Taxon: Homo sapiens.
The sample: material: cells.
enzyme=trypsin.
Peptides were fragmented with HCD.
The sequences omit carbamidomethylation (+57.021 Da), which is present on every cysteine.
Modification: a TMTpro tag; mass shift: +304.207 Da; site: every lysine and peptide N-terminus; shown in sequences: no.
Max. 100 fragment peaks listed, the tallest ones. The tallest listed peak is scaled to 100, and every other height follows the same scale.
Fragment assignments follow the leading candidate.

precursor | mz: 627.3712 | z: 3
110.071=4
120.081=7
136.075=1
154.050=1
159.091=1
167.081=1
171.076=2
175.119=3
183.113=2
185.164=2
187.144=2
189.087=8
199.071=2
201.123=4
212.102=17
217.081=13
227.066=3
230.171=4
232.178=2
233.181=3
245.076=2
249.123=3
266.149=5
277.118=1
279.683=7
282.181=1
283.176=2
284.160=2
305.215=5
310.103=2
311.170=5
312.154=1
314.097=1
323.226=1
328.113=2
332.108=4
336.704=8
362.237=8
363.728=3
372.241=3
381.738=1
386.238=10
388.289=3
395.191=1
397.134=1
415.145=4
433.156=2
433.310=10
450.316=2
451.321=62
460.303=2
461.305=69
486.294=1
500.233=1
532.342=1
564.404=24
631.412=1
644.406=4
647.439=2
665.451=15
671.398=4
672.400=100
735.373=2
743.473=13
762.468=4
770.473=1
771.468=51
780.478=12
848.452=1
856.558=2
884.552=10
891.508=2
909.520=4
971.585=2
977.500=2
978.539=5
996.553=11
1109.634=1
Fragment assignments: 451.32 is y1, 564.40 is y2, 665.45 is y3, 780.48 is y4, 909.52 is y5, 996.55 is y6, 1109.63 is y7, 362.24 is b1, 461.31 is b2, 672.40 is b4, 771.47 is b5, 884.55 is b6, 971.59 is b7, 647.44 is y3-H2O, 762.47 is y4-H2O, 381.74 is y4-H2O 2+, 891.51 is y5-H2O, 978.54 is y6-H2O, 433.31 is a2, 644.41 is a4, 743.47 is a5, 856.56 is a6, 183.11 is internal-IS-H2O, 189.09 is internal-SE-CO, 199.07 is internal-SE-H2O, 201.12 is internal-IS, 212.10 is internal-PN, 217.08 is internal-SE, 227.07 is internal-ED-H2O, 245.08 is internal-ED, 311.17 is internal-VPN, 314.10 is internal-SED-H2O, 332.11 is internal-SED, 433.16 is internal-SEDT, 305.22 is whole tag
Leading candidate: GVPNVISEDTLK
Est. probability: 0.99
Not ruled out: n/a
Modified residues: only the fixed ones; Monoisotopic mass: 1879.0912 Da; Error: +0.3 ppm; Bond coverage: 10 of 11; Protein match: FHF complex subunit HOOK interacting protein 2A (FHIP2A, Q5W0V3); Position in protein: 184-195; Protein's organism: Homo sapiens; Precursor neutral mass: 1879.092 Da; Residues whose order the peaks leave open: P3-N4